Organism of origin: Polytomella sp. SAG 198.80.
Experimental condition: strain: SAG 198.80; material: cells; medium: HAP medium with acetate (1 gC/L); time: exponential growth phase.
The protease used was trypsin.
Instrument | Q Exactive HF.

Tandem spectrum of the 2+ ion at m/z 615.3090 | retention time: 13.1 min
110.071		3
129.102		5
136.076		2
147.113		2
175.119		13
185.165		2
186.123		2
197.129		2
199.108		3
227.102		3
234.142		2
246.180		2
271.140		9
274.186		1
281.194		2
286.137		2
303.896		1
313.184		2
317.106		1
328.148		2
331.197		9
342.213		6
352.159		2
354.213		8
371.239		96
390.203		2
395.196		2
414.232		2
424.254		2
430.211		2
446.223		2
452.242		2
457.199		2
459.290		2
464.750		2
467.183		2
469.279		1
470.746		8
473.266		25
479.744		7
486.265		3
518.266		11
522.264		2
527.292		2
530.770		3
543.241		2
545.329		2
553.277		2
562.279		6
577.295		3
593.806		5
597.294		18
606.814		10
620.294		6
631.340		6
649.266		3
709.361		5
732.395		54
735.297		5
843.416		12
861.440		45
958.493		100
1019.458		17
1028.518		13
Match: GDVPETLQNTR
Certainty: 0.99
Competing matches: nothing close
Modified residues: none
Monoisotopic mass: 1228.6048 Da
Precursor mass error: -1.1 ppm
Intensity explained: 47%
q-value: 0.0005
Protein: Clp R domain-containing protein (PPAR00522_LOCUS7673, A0A7S0V0Q9)
Location: 232-242
Precursor neutral mass: 1228.603 Da
Order not fixed by the main ion series: G1-V3, N9-T10
Identified fragments:
110.071		3 ?
129.102		5 ?
136.076		2 ?
147.113		2 ?
175.119		13 y1
185.165		2 ?
186.123		2 ?
197.129		2 int(VP)
199.108		3 int(PE-CO)
227.102		3 int(PE)
234.142		2 ?
246.180		2 ?
271.140		9 ?
274.186		1 ?
281.194		2 ?
286.137		2 ?
303.896		1 ?
313.184		2 ?
317.106		1 ?
328.148		2 int(PET)
331.197		9 ?
342.213		6 ?
352.159		2 ?
354.213		8 ?
371.239		96 ?
390.203		2 y3
395.196		2 ?
414.232		2 ?
424.254		2 ?
430.211		2 ?
446.223		2 ?
452.242		2 ?
457.199		2 ?
459.290		2 ?
464.750		2 ?
467.183		2 ?
469.279		1 ?
470.746		8 y8-H2O++
473.266		25 ?
479.744		7 y8++
486.265		3 ?
518.266		11 y4
522.264		2 ?
527.292		2 ?
530.770		3 ?
543.241		2 ?
545.329		2 ?
553.277		2 ?
562.279		6 ?
577.295		3 ?
593.806		5 ?
597.294		18 ?
606.814		10 ?
620.294		6 ?
631.340		6 y5
649.266		3 ?
709.361		5 ?
732.395		54 y6
735.297		5 ?
843.416		12 y7-H2O
861.440		45 y7
958.493		100 y8
1019.458		17 ?
1028.518		13 ?